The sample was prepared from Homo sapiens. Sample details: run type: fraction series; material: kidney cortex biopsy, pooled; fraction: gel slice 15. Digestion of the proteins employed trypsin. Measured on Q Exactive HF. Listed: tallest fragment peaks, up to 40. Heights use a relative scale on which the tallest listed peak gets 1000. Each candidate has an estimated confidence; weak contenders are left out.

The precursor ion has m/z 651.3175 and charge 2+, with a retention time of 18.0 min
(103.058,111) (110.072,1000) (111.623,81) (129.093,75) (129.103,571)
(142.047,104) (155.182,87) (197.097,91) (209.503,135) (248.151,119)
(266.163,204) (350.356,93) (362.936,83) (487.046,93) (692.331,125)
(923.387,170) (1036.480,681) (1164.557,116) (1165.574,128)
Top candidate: HKISREEC[+57.0215]DK - fairly high
Precursor error: +0.8 ppm
Matched intensity: 70%
Protein's organism: Homo sapiens
Order not shown by the fragments: S4-K10
Annotated peaks: 110.07 imm. H; 129.10 y1-H2O; 248.15 b2-H2O; 266.16 b2; 923.39 y7; 1036.48 y8; 1164.56 y9